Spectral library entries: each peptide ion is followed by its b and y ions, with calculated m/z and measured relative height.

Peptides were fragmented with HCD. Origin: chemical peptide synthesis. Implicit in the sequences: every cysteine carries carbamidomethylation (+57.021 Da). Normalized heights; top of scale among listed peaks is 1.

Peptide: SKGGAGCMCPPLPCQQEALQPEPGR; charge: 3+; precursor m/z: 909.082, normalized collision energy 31
1509.71;0.18 [y13] 1252.63;0.04 [y11] 1216.53;0.21 [b12] 1124.57;0.09 [y10] 996.51;0.07 [y9] 908.95;1.00 [y16++] 867.47;0.14 [y8] 796.43;0.07 [y7] 755.36;0.05 [y13++] 749.31;0.02 [b8]
683.35;0.11 [y6] 618.27;0.04 [b7] 555.29;0.42 [y5] 552.23;0.02 [b11++] 329.19;0.28 [y3] 232.14;0.02 [y2] 175.12;0.09 [y1]

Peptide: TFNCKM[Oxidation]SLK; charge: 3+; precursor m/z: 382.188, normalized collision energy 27
896.43;0.03 [y7] 782.39;0.15 [y6] 622.36;0.14 [y5] 522.25;1.00 [y8++] 494.26;0.13 [y4] 448.72;0.91 [y7++] 391.70;0.28 [y6++] 363.17;0.01 [b3] 347.23;0.09 [y3] 311.68;0.02 [y5++]
260.20;0.05 [y2] 249.12;0.11 [b2] 147.11;0.24 [y1]

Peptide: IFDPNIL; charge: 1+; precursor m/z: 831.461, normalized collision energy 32
700.37;0.47 [b6] 587.28;0.49 [b5] 571.31;0.10 [y5] 473.24;0.05 [b4] 456.28;1.00 [y4] 376.19;0.37 [b3] 359.23;0.04 [y3] 261.16;0.07 [b2] 245.19;0.08 [y2]

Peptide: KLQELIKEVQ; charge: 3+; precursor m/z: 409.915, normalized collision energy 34
982.59;0.08 [b8] 853.55;0.10 [b7] 725.46;0.64 [b6] 616.37;0.33 [y5] 612.37;0.62 [b5] 541.33;0.18 [b9++] 503.28;0.56 [y4] 499.29;0.90 [b4] 491.80;0.56 [b8++] 375.19;0.03 [y3]
370.24;0.46 [b3] 250.15;0.03 [b4++] 246.14;0.18 [y2] 242.19;0.67 [b2] 147.08;1.00 [y1]

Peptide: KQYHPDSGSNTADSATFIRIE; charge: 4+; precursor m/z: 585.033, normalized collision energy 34
1051.54;0.27 [y9] 1000.45;0.07 [b9] 936.51;0.19 [y8] 849.48;0.21 [y7] 778.45;1.00 [y6] 769.36;0.06 [b6] 744.82;0.09 [b14++] 701.31;0.20 [b13++] 677.40;0.80 [y5] 654.34;0.04 [b5]
643.79;0.18 [b12++] 608.27;0.60 [b11++] 557.75;0.63 [b10++] 557.28;0.59 [b4] 530.33;0.82 [y4] 500.73;0.28 [b9++] 496.88;0.05 [b14+++] 457.21;0.08 [b8++] 420.22;0.04 [b3] 417.25;0.33 [y3]
405.85;0.03 [b11+++] 389.73;0.03 [y6++] 385.19;0.08 [b6++] 339.20;0.11 [y5++] 261.14;0.13 [y2] 148.06;0.72 [y1]

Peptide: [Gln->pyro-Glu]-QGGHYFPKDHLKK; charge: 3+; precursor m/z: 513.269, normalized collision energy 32
1263.59;0.05 [b11] 1150.51;0.06 [b10] 1013.45;0.10 [b9] 898.42;0.04 [b8] 865.53;0.17 [y7] 770.33;0.05 [b7] 768.47;0.12 [y6] 696.35;0.55 [b12++] 673.27;1.00 [b6] 640.38;0.41 [y5]
632.30;0.57 [b11++] 588.33;0.21 [y9++] 575.76;0.35 [b10++] 526.20;0.91 [b5] 525.35;0.24 [y4] 506.80;0.17 [y8++] 449.71;0.03 [b8++] 433.27;0.36 [y7++] 388.29;0.12 [y3] 363.14;0.95 [b4]
320.69;0.08 [y5++] 275.21;0.22 [y2] 263.18;0.16 [y4++] 169.06;0.04 [b2] 147.11;0.61 [y1]

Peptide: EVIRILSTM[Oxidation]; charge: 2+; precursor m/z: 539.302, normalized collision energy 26
912.55;0.30 [b8] 849.49;0.30 [y7] 811.50;0.26 [b7] 736.40;0.14 [y6] 724.47;0.89 [b6] 611.39;0.10 [b5] 580.30;0.04 [y5] 498.30;0.24 [b4] 467.22;0.08 [y4] 425.25;0.01 [y7++]
354.13;0.63 [y3] 342.20;0.01 [b3] 267.10;0.50 [y2] 229.12;0.14 [b2] 166.05;1.00 [y1]

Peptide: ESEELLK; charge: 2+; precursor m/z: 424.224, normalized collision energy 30
718.40;0.15 [y6] 631.37;0.25 [y5] 502.32;0.33 [y4] 373.28;0.22 [y3] 260.20;0.57 [y2] 217.08;0.13 [b2] 147.11;1.00 [y1]

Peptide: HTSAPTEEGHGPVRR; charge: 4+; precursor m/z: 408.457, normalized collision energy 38
617.82;0.06 [y11++] 595.28;0.02 [b6] 584.36;0.18 [y5] 569.29;0.32 [y10++] 527.34;0.07 [y4] 518.77;0.32 [y9++] 454.25;0.47 [y8++] 412.21;0.02 [y11+++] 397.18;1.00 [b4] 389.73;0.63 [y7++]
361.21;0.21 [y6++] 326.15;0.22 [b3] 292.68;0.27 [y5++] 264.17;0.04 [y4++] 260.15;0.04 [y7+++] 241.15;0.08 [y6+++] 239.11;0.50 [b2] 175.12;0.67 [y1]

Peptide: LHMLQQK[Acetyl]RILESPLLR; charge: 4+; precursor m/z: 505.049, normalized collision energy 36
921.50;0.03 [b7] 761.96;0.03 [y12++] 760.42;0.02 [b12++] 716.91;0.09 [b11++] 714.41;0.15 [y6] 697.93;0.15 [y11++] 652.39;0.14 [b10++] 633.90;0.15 [y10++] 623.33;0.09 [b5] 595.84;0.31 [b9++]
585.37;0.38 [y5] 548.85;0.06 [y9++] 539.30;0.53 [b8++] 498.34;1.00 [y4] 495.27;0.15 [b4] 401.29;0.59 [y3] 382.19;0.66 [b3] 312.17;0.02 [b5++] 293.19;0.06 [y5++] 288.20;0.46 [y2]
251.15;0.88 [b2] 249.67;0.51 [y4++] 175.12;0.34 [y1]

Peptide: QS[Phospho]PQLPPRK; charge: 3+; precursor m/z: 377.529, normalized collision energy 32
738.46;0.03 [y6] 610.40;0.11 [y5] 521.18;0.09 [b4] 497.32;1.00 [y4] 400.27;0.62 [y3] 393.12;0.07 [b3] 305.71;0.02 [y5++] 303.21;0.05 [y2] 296.06;0.03 [b2] 249.16;0.41 [y4++]
200.64;0.02 [y3++] 147.11;0.07 [y1]